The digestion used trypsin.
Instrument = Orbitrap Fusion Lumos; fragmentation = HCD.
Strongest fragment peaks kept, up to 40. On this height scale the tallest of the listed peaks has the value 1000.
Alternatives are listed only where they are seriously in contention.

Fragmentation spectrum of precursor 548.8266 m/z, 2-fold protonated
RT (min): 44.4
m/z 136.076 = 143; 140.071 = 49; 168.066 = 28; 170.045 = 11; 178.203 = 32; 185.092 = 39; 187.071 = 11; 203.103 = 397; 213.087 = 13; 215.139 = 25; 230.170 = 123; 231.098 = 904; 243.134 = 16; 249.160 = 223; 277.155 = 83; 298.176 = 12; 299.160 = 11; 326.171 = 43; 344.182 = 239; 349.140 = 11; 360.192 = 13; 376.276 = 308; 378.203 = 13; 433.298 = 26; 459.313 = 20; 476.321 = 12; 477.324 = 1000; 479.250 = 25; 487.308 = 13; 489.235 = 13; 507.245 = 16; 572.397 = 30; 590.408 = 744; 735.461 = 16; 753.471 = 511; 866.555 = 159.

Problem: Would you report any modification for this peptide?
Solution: Yes. What should be reported: a TMT 6/10/11-plex tag on K7.

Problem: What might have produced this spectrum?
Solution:
1) TELYITK[TMT6plex] - 99%

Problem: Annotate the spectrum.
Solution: 136.076 imm(Y) | 203.103 a2 | 213.087 b2-H2O | 215.139 internal IT | 230.170 cleaved tag | 231.098 b2 | 243.134 internal EL | 249.160 internal LY-CO | 277.155 internal LY | 326.171 b3-H2O | 344.182 b3 | 360.192 internal YIT-H2O | 376.276 y1 | 378.203 internal YIT | 459.313 y2-H2O | 477.324 y2 | 479.250 a4 | 489.235 b4-H2O | 507.245 b4 | 572.397 y3-H2O | 590.408 y3 | 735.461 y4-H2O | 753.471 y4 | 866.555 y5